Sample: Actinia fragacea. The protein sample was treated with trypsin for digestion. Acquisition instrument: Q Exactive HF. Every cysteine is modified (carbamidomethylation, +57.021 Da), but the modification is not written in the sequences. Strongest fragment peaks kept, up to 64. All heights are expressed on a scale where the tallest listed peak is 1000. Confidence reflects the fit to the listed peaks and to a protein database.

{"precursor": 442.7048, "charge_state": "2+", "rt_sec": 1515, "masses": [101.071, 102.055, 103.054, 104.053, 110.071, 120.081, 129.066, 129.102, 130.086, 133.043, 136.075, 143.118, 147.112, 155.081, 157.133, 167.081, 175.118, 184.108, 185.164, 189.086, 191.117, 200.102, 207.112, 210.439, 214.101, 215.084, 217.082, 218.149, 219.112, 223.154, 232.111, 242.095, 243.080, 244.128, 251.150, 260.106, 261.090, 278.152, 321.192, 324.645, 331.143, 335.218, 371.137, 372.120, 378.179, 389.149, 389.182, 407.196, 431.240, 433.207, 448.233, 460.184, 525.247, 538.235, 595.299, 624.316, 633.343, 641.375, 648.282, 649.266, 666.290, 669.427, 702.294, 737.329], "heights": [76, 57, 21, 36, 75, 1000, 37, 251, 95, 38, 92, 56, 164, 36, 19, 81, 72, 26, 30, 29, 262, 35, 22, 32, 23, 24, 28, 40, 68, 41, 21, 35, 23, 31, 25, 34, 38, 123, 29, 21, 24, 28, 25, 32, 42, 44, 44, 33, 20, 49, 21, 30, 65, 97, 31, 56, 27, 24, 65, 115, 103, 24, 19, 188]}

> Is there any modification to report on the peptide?
Modifications to report: none.

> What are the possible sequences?
1. FAQMEMK, near certain, 99%

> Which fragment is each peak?
101.071 [imm. Q], 102.055 [imm. E], 104.053 [imm. M], 120.081 [imm. F], 129.102 [y1-H2O], 130.086 [y1-NH3], 147.112 [y1], 191.117 [a2], 200.102 [int AQ], 219.112 [b2], 232.111 [int QM-CO], 243.080 [int ME-H2O], 260.106 [int QM], 261.090 [int ME], 278.152 [y2], 324.645 [y5-H2O 2+], 331.143 [int AQM], 371.137 [int QME-H2O], 389.149 [int QME], 389.182 [y3-H2O], 407.196 [y3], 460.184 [int AQME], 538.235 [y4], 648.282 [y5-H2O], 649.266 [y5-NH3], 666.290 [y5], 737.329 [y6]

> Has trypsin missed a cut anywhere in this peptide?
No, none.

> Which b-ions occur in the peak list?
b2.